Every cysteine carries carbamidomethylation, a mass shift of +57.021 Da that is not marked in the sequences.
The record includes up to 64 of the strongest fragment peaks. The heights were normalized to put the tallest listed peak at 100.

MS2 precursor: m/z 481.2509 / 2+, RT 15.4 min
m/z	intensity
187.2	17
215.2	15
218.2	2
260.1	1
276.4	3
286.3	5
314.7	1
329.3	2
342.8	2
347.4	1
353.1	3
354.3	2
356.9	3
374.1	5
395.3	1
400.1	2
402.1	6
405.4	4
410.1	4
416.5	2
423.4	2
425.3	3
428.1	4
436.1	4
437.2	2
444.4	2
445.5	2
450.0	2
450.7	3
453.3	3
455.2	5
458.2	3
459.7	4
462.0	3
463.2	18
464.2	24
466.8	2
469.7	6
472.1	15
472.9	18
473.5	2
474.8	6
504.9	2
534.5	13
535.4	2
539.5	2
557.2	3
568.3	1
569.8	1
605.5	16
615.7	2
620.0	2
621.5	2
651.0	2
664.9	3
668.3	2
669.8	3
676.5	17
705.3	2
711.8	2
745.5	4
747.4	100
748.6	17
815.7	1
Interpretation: TIAAAEETR
Estimated probability: 99%
Other possibilities: none found
Mods: none | Molecular formula: C39H68N12O16 | Theoretical neutral mass: 960.4876 Da | Precursor mass error: -0.4 ppm | Observed mass: 960.487 Da | Stretches of unproven order: T1-I2, T8-R9
Peaks accounted for: 187.2 is a2+, 215.2 is b2+, 276.4 is y2+, 286.3 is b3+, 405.4 is y3+, 472.1 is prec-H2O++, 534.5 is y4+, 535.4 is y4+ 13C, 557.2 is b6+, 605.5 is y5+, 668.3 is b7-H2O+, 676.5 is y6+, 747.4 is y7+, 748.6 is y7+ 13C

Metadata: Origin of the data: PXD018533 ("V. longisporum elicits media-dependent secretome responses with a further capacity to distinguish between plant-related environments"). Organism of origin: Verticillium longisporum. Digestion: trypsin. Mass spectrometer: LTQ Orbitrap Velos. Fragmentation method: CID. Low-resolution MS/MS; allow 0.5 m/z on fragment masses.